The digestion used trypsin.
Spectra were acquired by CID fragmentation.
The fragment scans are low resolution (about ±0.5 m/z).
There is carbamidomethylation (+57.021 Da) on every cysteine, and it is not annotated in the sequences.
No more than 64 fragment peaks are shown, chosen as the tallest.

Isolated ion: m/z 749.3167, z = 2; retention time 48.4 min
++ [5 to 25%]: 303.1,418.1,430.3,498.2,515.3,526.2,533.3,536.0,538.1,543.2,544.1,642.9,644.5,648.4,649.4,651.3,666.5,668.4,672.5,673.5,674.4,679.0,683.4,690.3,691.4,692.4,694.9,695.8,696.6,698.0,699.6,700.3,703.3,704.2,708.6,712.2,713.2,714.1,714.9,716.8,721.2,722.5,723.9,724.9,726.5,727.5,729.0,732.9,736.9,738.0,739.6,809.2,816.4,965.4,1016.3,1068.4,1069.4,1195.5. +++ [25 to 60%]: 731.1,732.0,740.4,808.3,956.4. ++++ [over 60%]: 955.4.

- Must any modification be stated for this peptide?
  Modifications to report: none.

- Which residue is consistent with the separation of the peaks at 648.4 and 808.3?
  Observed 159.9, residue mass 160.0, matched to cysteine (C) with carbamidomethylation.

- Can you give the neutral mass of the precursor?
  The neutral mass is 1496.619 Da, from (m/z − 1.00728) × 2.

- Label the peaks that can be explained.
  y7+	955.4
prec-H2O++	740.4
y7+ M+1	956.4
y6+	808.3
y5+	648.4
b5+	543.2
b10+	1195.5
b5-NH3+	526.2
a5+	515.3
b6+	690.3
b4+	430.3
y2+	303.1
y8+	1068.4
b8+	965.4
y8+ M+1	1069.4
y6+ M+1	809.2
y4+	533.3
b5+ M+1	544.1
y3+	418.1

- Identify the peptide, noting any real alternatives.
  LSDNIFCDDDQR
Confidence: 0.99

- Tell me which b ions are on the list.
  b4, b5, b6, b8 and b10.

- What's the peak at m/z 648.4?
  The peak at m/z 648.4 is the ion y5+, which here means the last 5 residues (DDDQR), charge 1+.

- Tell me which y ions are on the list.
  y2, y3, y4, y5, y6, y7 and y8.

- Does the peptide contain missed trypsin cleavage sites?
  None present.